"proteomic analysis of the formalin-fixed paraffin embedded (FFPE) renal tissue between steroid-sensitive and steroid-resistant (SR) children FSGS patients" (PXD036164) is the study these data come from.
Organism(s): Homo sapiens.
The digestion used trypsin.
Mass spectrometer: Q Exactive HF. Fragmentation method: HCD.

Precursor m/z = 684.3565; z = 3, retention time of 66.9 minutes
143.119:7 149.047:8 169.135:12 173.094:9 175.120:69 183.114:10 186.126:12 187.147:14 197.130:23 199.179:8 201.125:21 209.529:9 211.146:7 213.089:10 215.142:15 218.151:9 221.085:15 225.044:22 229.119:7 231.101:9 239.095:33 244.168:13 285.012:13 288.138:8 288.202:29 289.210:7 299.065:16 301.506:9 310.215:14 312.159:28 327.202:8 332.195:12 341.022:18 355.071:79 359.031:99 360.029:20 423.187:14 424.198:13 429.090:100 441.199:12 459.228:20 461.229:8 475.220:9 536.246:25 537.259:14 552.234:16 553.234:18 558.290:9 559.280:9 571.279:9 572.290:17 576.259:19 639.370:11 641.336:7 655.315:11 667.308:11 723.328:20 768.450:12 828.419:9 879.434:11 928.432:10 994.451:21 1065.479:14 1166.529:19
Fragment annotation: y2 at 218.15, y3 at 332.20, y4 at 461.23, y5 at 576.26, y6 at 723.33, y7 at 879.43, y8 at 994.45, y9 at 1065.48, y10 at 1166.53, b2 at 215.14, b6 at 639.37, y2-NH3 at 201.13, b2-H2O at 197.13, b3-H2O at 310.22, a2 at 187.15
Interpretation: ITLPVDFVTADK(fo)FDENAK [very likely]
Modifications: formylation on K12
Calculated mass: 2050.0259 Da
Mass error: +10.6 ppm
Share of listed intensity explained: 20%
Bonds covered: 11 of 17
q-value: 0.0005
Protein: Phosphoglycerate kinase 1 (PGK1, P00558)